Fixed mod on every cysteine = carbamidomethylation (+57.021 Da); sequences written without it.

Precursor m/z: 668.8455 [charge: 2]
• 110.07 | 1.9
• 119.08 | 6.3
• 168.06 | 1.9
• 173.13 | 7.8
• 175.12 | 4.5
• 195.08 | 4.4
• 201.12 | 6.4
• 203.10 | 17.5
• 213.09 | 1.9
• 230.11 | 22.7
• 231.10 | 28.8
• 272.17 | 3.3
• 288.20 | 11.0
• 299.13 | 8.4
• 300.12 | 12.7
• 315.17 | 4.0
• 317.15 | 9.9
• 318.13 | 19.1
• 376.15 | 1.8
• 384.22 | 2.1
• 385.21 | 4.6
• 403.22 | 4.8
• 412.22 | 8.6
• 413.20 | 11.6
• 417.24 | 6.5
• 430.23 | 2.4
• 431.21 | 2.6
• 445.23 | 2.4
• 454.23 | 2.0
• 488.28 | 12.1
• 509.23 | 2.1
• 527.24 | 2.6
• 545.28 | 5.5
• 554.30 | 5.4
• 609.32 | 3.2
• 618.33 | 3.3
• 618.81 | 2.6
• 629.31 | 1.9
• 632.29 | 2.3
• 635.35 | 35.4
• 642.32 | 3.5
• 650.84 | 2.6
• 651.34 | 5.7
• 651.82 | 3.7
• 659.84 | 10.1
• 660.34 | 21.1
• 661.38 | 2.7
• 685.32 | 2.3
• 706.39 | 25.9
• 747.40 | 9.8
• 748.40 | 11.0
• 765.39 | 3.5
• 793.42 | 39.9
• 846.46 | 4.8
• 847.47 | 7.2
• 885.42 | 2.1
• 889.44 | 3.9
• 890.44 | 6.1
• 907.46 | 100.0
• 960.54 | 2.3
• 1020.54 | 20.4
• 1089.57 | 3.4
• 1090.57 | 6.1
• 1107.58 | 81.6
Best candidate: TQSINSAFAELR 99%
PTMs: none | Monoisotopic mass: 1335.6783 Da | Measured neutral mass: 1335.676 Da | Order not fixed by the main ion series: none
Marked peaks: 175.12 y(1); 288.20 y(2); 417.24 y(3); 488.28 y(4); 635.35 y(5); 706.39 y(6); 793.42 y(7); 907.46 y(8); 454.23 y(8)^2; 1020.54 y(9); 1107.58 y(10); 554.30 y(10)^2; 618.33 y(11)^2; 230.11 b(2); 317.15 b(3); 430.23 b(4); 889.44 y(8)-H2O; 890.44 y(8)-NH3; 445.23 y(8)-H2O^2; 1089.57 y(10)-H2O; 545.28 y(10)-H2O^2; 609.32 y(11)-H2O^2; 213.09 b(2)-NH3; 299.13 b(3)-H2O; 300.12 b(3)-NH3; 412.22 b(4)-H2O; 413.20 b(4)-NH3; 527.24 b(5)-NH3; 685.32 b(7)-NH3; 659.84 precursor-H2O^2; 660.34 precursor-NH3^2; 173.13 int. SI-CO; 201.12 int. SI; 315.17 int. SIN

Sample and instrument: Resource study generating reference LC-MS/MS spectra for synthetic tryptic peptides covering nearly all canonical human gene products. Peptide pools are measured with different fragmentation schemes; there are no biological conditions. Ions fragmented via HCD. Source: synthetic peptides.